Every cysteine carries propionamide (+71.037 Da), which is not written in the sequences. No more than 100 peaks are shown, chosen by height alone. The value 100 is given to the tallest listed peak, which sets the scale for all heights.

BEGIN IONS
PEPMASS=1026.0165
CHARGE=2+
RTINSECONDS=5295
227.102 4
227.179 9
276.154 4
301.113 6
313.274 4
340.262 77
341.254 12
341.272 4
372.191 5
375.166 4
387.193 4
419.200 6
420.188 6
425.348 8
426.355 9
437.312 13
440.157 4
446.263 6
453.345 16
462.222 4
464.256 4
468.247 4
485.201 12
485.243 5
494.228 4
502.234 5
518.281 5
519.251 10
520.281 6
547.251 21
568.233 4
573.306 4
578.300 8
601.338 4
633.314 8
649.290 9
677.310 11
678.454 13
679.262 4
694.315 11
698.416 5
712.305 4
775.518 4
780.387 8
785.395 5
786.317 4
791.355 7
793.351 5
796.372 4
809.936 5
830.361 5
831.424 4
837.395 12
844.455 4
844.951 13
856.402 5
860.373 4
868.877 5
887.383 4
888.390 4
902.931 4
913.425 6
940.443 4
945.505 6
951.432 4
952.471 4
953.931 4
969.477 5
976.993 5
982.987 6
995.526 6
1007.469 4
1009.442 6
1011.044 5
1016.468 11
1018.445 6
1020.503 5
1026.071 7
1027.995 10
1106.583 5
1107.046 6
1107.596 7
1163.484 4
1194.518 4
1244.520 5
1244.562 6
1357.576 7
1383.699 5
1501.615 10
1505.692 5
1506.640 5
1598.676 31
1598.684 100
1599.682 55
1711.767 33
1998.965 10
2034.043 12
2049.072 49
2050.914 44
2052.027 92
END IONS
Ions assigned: y2 276.154, y4 518.281, y5 633.314, y6 780.387, y7 837.395, y10 1244.520, y12 1501.615, y13 1598.684, y14 1711.767, y14++ 856.402, y16++ 969.477, b2 227.179, b3 340.262, b4 453.345, b6 678.454, y3-H2O 387.193, a4 425.348, internal LILP 437.312, internal LPQE 468.247, y13 isotope 1599.682
Likeliest peptide: LLILPQEEDYGFDIEEK
Confidence in the match: high
PTMs: none; Molecular formula: C94H143N19O32; Precursor mass error: +1.8 ppm; Matched intensity: 37%; Bond coverage: 12 of 16; Protein match: Phosphatidylinositol 3,4,5-trisphosphate-dependent Rac exchanger 1 protein (PREX1, Q8TCU6); Location: 626-642; Organism: Homo sapiens
Further peaks fit a co-eluting peptide: GDQFVFYEDWGENMVSK, 2+, precursor 1025.96. Ions: b3 301.113, y4 464.256, b5 547.251, y5 578.300, b6 694.315, y11 1357.576

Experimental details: Sample source (organism): Homo sapiens. Peptides were generated by digestion with trypsin. Recorded on timsTOF Pro.